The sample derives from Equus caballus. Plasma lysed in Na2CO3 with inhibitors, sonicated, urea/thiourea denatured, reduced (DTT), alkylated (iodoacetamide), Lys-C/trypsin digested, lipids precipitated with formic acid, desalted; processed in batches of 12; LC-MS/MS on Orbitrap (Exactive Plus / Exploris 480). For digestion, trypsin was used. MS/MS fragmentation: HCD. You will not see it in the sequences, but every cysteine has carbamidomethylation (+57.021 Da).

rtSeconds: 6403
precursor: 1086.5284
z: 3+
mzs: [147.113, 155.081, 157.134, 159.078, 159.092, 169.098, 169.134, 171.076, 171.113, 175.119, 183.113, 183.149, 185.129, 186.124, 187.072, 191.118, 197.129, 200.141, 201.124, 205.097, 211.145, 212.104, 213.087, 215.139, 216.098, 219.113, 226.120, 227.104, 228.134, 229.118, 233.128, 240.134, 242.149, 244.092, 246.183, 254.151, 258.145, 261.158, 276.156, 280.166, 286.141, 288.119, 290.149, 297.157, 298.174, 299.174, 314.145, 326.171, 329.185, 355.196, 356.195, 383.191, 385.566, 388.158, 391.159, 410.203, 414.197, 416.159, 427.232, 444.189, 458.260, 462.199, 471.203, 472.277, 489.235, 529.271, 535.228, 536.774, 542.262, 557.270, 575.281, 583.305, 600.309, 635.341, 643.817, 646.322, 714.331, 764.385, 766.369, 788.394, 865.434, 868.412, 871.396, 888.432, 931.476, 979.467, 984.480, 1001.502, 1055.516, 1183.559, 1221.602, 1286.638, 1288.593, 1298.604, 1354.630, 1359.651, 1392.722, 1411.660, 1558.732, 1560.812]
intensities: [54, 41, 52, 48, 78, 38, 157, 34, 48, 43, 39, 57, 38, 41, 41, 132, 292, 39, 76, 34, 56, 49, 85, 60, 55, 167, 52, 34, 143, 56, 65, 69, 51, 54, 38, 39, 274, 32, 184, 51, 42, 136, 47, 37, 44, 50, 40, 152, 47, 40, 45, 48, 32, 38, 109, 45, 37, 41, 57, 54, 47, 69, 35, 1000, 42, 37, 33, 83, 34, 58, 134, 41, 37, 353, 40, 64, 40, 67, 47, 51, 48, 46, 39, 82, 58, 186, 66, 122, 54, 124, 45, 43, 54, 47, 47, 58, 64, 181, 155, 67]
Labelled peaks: 147.11 = y1 +K | 276.16 = y2 +E | 472.28 = y4 +PV | 635.34 = y5 +Y | 764.39 = y6 +E | 865.43 = y7 +T | 979.47 = y8 +N | 1183.56 = y10 +GF | 1354.63 = y12 +GN | 1411.66 = y13 +G | 1558.73 = y14 +F | 219.11 = b2 +AF | 290.15 = b3 +A | 462.20 = b5 +GD | 575.28 = b6 +I | 646.32 = b7 +A | 888.43 = b9 +NQ | 1001.50 = b10 +L | 1359.65 = b14 | 258.15 = y2-H2O | 444.19 = b5-H2O | 557.27 = b6-H2O | 871.40 = b9-NH3 | 984.48 = b10-NH3 | 1055.52 = b11-NH3 | 191.12 = a2 | 157.13 = int IA-CO | 159.08 = int DA-CO | 169.13 = int PV-CO | 171.11 = int AV | 185.13 = int IA | 187.07 = int DA | 197.13 = int PV | 200.14 = int VQ-CO | 201.12 = int DI-CO | 205.10 = int FG | 216.10 = int NT | 228.13 = int VQ | 229.12 = int DI | 242.15 = int QL | 244.09 = int AGD | 261.16 = int IF | 286.14 = int GDI | 288.12 = int ATD | 299.17 = int IAN | 314.15 = int ANQ | 326.17 = int PVE | 356.20 = int NQL | 391.16 = int FAGD | 414.20 = int DIAN | 427.23 = int IANQ | 489.24 = int EYPV
Assignment: AFAGDIANQLATDAVQIFGGNGFNTEYPVEK
Conf.: 99%
Elemental formula: C146H217N37O48
Monoisotopic mass: 3256.5677 Da
Precursor mass error: -1.3 ppm
Intensity explained: 72%
Bond coverage: 19 of 30
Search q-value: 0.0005
From protein: Medium-chain specific acyl-CoA dehydrogenase, mitochondrial (ACADM, A0A3Q2HVF7)
Position in protein: 365-395
Neutral mass: 3256.563 Da
Order taken from the database: A1-F2, G4-D5, N8-Q9, A11-A14, V15-I17, G20-N21, G22-F23, P28-V29